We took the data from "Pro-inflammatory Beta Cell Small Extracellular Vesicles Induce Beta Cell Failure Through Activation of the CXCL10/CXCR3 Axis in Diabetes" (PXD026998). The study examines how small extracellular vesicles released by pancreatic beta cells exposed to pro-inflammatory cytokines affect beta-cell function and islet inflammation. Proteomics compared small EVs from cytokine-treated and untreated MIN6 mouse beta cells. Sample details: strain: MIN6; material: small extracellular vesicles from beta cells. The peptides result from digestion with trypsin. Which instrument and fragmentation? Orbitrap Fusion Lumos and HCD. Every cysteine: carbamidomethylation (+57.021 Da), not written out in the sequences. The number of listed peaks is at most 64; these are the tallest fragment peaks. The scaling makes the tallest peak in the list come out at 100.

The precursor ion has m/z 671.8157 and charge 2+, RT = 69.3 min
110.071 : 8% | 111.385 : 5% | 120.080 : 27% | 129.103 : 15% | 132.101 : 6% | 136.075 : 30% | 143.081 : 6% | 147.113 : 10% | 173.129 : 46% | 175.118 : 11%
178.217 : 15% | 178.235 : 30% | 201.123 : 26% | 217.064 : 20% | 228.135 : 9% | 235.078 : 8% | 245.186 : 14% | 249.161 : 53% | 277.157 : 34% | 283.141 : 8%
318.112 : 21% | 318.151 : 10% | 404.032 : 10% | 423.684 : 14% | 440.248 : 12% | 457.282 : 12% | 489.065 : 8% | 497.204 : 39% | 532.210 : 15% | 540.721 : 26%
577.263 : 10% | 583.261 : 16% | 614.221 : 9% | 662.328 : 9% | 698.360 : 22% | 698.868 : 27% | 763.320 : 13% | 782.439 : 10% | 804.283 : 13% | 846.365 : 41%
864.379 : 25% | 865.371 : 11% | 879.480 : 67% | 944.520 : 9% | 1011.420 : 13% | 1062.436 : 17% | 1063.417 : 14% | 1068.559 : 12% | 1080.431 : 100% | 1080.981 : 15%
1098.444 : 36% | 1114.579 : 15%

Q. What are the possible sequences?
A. YLGDQDATM(+15.99)SIL (very strong, 99%)

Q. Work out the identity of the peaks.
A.
132.101 → y1
136.075 → imm. Y
245.186 → y2
249.161 → a2
277.157 → b2
577.263 → b5
763.320 → b7
846.365 → b8-H2O
864.379 → b8
1011.420 → b9
1080.431 → b10-H2O
1098.444 → b10

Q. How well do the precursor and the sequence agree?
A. Theoretical m/z 671.8134; mass error +3.4 ppm.

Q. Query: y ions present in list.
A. y1 and y2.

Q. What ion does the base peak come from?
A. At m/z 1080.431: b10-H2O, corresponding to the first 10 residues (YLGDQDATMS), charge 1+ after loss of water.